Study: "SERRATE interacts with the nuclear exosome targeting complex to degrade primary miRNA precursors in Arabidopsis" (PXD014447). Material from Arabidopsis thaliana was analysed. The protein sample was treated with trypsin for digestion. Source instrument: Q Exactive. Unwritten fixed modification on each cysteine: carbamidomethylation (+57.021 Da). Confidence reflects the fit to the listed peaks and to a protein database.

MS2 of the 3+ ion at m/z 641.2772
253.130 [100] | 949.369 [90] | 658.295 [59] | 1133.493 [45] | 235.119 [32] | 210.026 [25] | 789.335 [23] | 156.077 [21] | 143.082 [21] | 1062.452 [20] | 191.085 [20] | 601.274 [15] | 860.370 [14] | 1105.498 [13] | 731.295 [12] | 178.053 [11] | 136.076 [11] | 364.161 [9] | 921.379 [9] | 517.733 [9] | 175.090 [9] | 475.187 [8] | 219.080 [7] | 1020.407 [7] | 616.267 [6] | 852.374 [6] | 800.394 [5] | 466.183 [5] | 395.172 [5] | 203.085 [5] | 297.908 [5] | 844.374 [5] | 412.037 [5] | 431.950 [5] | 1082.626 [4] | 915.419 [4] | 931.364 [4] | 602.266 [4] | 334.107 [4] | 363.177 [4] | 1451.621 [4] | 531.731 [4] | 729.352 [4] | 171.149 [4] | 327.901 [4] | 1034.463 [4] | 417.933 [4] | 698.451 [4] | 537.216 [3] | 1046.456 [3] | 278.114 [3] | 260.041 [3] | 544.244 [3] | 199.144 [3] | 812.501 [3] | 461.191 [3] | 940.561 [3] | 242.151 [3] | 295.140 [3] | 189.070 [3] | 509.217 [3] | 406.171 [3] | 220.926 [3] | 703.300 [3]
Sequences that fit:
1) SMDGARDSEIAMGGYQPH 0.99
Chemical formula: C78H120N24O29S2; Calculated monoisotopic mass: 1920.8094 Da; Cleavages seen: 9 of 17; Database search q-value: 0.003; Neutral mass: 1920.810 Da; Cleavage: one end was not made by the enzyme; Order taken from the database: S1-M2, G4-E9, G14-Q16
Identified fragments:
253.130 [100] y2 | 949.369 [90] b9 | 658.295 [59] y6 | 1133.493 [45] b11 | 235.119 [32] y2-H2O | 210.026 [25] ? | 789.335 [23] y7 | 156.077 [21] y1 | 143.082 [21] ? | 1062.452 [20] b10 | 191.085 [20] a2 | 601.274 [15] y5 | 860.370 [14] y8 | 1105.498 [13] a11 | 731.295 [12] ? | 178.053 [11] ? | 136.076 [11] imm Y | 364.161 [9] y3-NH3 | 921.379 [9] a9 | 517.733 [9] ? | 175.090 [9] int AM-CO | 475.187 [8] b9++ | 219.080 [7] b2 | 1020.407 [7] ? | 616.267 [6] ? | 852.374 [6] y16++ | 800.394 [5] ? | 466.183 [5] b9-H2O++ | 395.172 [5] y7++ | 203.085 [5] int AM | 297.908 [5] ? | 844.374 [5] ? | 412.037 [5] ? | 431.950 [5] ? | 1082.626 [4] ? | 915.419 [4] ? | 931.364 [4] b9-H2O | 602.266 [4] ? | 334.107 [4] b3 | 363.177 [4] y3-H2O | 1451.621 [4] ? | 531.731 [4] b10++ | 729.352 [4] ? | 171.149 [4] ? | 327.901 [4] ? | 1034.463 [4] a10 | 417.933 [4] ? | 698.451 [4] ? | 537.216 [3] ? | 1046.456 [3] ? | 278.114 [3] int GGY | 260.041 [3] ? | 544.244 [3] ? | 199.144 [3] ? | 812.501 [3] ? | 461.191 [3] ? | 940.561 [3] ? | 242.151 [3] ? | 295.140 [3] ? | 189.070 [3] int MG | 509.217 [3] ? | 406.171 [3] int GGYQ | 220.926 [3] ? | 703.300 [3] ?